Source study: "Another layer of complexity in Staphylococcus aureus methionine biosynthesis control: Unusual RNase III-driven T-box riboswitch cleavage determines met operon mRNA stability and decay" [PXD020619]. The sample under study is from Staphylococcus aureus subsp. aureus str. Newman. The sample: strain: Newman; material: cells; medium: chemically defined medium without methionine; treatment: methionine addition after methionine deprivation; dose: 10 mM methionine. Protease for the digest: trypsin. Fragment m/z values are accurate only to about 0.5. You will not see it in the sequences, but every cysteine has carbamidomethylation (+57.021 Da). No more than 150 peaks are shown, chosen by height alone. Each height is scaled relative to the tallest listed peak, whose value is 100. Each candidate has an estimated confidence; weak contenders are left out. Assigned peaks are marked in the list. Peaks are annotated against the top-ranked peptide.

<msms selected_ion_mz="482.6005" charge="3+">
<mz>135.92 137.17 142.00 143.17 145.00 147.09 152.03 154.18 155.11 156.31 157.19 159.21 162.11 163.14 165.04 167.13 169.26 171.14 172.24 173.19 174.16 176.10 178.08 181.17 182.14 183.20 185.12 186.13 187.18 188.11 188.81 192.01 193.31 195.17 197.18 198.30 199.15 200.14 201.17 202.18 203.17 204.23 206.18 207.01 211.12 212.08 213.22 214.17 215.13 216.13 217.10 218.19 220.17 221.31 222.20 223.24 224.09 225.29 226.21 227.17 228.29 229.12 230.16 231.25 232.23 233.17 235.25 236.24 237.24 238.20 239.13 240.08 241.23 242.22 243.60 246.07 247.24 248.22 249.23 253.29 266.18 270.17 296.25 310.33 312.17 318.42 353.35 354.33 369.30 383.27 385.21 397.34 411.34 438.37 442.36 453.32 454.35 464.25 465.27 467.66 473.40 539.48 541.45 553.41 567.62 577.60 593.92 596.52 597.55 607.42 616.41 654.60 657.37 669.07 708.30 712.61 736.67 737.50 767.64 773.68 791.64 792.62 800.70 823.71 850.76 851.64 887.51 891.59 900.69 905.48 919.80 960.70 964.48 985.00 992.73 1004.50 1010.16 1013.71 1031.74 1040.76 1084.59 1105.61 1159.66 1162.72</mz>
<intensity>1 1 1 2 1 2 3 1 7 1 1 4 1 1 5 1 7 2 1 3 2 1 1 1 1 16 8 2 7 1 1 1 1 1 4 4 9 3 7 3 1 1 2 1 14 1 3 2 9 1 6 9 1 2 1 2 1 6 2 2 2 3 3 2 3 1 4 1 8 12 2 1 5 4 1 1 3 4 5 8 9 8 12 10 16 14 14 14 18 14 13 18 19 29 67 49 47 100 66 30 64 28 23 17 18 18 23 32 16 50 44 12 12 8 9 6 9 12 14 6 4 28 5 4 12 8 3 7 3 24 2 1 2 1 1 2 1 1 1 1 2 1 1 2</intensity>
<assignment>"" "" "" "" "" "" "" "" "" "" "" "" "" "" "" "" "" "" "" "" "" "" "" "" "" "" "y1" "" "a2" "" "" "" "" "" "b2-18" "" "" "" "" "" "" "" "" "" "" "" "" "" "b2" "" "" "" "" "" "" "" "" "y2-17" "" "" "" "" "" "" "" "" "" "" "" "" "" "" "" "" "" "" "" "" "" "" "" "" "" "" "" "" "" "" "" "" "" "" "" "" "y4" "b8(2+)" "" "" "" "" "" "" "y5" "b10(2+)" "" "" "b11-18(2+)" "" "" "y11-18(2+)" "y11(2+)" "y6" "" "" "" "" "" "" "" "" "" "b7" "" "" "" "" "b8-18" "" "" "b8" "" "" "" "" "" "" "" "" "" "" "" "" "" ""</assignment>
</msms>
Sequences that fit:
1. TIEADYVLVTVGR[Label:13C(6)15N(4)] (confidence 99%)
Calculated mass: 1444.7801 Da | Error: -0.3 ppm | Share of listed intensity explained: 28% | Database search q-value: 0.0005 | Measured neutral mass: 1444.780 Da | Order taken from the database: T1-I2, E3-V7, V11-G12